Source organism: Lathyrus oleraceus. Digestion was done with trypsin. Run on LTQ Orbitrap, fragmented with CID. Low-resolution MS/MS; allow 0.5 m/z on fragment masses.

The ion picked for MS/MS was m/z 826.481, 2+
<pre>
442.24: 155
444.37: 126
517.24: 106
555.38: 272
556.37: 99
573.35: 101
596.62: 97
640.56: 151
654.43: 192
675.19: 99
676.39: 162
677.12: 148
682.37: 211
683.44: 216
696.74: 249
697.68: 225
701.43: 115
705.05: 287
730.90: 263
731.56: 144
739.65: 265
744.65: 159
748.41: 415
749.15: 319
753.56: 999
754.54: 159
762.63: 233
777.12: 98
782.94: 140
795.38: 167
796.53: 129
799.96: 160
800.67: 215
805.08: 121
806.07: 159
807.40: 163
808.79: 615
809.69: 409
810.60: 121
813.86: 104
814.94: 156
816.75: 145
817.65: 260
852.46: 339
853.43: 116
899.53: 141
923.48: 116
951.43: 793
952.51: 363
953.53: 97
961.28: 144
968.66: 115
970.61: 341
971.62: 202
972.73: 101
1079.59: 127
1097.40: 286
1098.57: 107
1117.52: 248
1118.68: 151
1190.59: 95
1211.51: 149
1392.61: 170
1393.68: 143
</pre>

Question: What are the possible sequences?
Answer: GVSGPHFAVVKEALLK
Confidence in the match: confident, 99%

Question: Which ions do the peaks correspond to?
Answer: y4 = 444.37, b6-H2O = 517.24, y5-H2O = 555.38, y5-H2O isotope = 556.37, y5 = 573.35, a7 = 654.43, y12^2+ = 676.39, b7 = 682.37, y6-H2O = 683.44, y6 = 701.43, y13^2+ = 705.05, y14^2+ = 748.41, b8 or b15^2+ = 753.56, y7 = 800.67, precursor-H2O^2+ = 817.65, b9 = 852.46, b9 isotope = 853.43, y8 = 899.53, b10 = 951.43, b10 isotope = 952.51, y9 = 970.61, y9 isotope = 971.62, b11 = 1079.59, y10 = 1117.52, y10 isotope = 1118.68, b12-H2O = 1190.59, b14 = 1392.61, b14 isotope = 1393.68

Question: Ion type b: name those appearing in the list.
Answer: b7, b9, b10, b11 and b14.